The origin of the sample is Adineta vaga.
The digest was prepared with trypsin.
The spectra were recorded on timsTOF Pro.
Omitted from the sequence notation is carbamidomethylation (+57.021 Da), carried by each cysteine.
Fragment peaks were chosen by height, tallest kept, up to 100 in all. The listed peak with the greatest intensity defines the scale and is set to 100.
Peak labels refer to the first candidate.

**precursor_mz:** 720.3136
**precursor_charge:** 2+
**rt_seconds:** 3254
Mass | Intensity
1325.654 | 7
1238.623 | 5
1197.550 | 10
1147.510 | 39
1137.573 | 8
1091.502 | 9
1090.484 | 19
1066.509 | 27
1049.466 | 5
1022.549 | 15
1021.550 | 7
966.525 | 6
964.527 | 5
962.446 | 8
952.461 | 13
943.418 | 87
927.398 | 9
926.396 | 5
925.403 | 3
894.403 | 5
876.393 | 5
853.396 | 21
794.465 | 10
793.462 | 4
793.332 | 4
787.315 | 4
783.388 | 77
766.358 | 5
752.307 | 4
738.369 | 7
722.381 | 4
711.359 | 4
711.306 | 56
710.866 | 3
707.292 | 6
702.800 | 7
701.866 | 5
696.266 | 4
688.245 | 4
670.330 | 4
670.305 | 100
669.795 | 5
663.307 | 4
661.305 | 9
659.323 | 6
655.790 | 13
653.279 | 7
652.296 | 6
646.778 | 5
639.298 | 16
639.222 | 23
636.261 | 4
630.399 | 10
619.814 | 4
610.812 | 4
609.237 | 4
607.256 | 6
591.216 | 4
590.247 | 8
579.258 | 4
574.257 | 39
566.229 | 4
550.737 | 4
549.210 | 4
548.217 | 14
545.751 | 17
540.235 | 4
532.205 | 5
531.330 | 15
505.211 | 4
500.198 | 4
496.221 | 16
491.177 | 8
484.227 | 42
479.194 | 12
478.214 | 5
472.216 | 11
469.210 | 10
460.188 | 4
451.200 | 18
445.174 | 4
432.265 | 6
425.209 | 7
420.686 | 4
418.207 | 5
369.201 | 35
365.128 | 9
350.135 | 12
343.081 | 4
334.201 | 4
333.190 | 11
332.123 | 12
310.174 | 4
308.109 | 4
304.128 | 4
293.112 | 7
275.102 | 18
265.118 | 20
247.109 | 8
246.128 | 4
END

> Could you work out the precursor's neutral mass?
1438.613 Da, i.e. (m/z − 1.00728) × 2.

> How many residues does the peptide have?
11 residues.

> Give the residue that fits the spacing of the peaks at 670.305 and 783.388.
Spacing 113.083 -> leucine or isoleucine (L/I), residue mass 113.084.

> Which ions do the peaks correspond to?
y(3) +GHR = 369.201, y(4) +D = 484.227, y(5) +W = 670.305, y(6) +L = 783.388, y(7) +C = 943.418, y(7)^2 = 472.216, y(8) +F = 1090.484, y(8)^2 = 545.751, y(9) +G = 1147.510, y(9)^2 = 574.257, y(10)^2 +Y = 655.790, b(2) +EY = 293.112, b(3) +G = 350.135, y(5)-H2O = 652.296, y(5)-NH3 = 653.279, y(6)-NH3 = 766.358, y(7)-H2O = 925.403, y(7)-NH3 = 926.396, y(10)-H2O^2 = 646.778, b(2)-H2O = 275.102, b(3)-H2O = 332.123, b(4)-H2O = 479.194, b(5)-H2O = 639.222, b(6)-H2O = 752.307, a(2) = 265.118, parent-H2O^2 = 711.306, int(FC) = 308.109, int(GFC) = 365.128, int(GFCL) = 478.214

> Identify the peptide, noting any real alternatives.
EYGFCLWDGHR
Estimated confidence: near certain

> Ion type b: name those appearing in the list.
b2 and b3.

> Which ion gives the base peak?
m/z 670.305 is labelled y(5), which refers to the last 5 residues (WDGHR), charge 1+.

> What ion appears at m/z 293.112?
The ion b(2) accounts for m/z 293.112: the first 2 residues (EY), charge 1+.